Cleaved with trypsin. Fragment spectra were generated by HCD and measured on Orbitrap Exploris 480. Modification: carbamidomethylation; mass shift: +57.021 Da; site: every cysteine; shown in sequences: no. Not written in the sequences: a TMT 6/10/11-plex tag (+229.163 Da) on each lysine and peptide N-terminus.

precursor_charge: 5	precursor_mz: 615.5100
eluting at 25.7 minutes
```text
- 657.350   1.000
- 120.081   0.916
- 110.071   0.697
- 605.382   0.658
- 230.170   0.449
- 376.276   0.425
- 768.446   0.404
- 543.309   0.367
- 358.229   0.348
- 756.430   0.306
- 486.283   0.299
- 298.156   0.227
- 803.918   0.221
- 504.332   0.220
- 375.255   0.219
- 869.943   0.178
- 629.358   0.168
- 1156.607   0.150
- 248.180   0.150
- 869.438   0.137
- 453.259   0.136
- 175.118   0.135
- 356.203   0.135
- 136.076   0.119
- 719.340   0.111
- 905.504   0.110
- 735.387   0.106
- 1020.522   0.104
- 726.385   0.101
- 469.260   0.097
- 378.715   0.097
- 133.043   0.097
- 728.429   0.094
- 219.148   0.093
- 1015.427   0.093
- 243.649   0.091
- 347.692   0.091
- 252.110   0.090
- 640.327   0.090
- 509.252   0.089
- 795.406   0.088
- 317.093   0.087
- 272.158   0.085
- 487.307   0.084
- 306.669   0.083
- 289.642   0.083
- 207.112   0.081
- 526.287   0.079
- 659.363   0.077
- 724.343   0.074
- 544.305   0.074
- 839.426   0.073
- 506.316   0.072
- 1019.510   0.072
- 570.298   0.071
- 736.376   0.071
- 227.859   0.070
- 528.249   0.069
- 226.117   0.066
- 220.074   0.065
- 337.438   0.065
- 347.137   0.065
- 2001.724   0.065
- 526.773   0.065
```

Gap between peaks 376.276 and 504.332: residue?
Subtraction gives 128.056, which matches the residue mass of glutamine (Q) (128.059).

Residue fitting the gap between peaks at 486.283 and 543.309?
Subtraction gives 57.026, which matches the residue mass of glycine (G) (57.021).

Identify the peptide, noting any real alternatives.
QQGNVFSCSVMHEALHNHYTQK
Estimated probability: 99%
Could also be: -

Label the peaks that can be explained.
Imm-H (110.071), Imm-F (120.081), Imm-C(cam) (133.043), Imm-Y (136.076), cleaved tag (230.170), internal-HN (252.110), internal-CSV (347.137), b1 (358.229), y1 (376.276), y5^2+ (453.259), b2-NH3 (469.260), b2 (486.283), y2-NH3 (487.307), y2 (504.332), b3-NH3 (526.287), b3 (543.309), y7-NH3^2+ (570.298), y3 (605.382), a4 (629.358), b4-NH3 (640.327), b4 (657.350), y16^3+ (724.343), y10-H2O^2+ (726.385), y10^2+ (735.387), y4 (768.446), y11-NH3^2+ (795.406), y11^2+ (803.918), y12^2+ (869.438), y12^2+ iso1 (869.943), y5 (905.504), y7 (1156.607)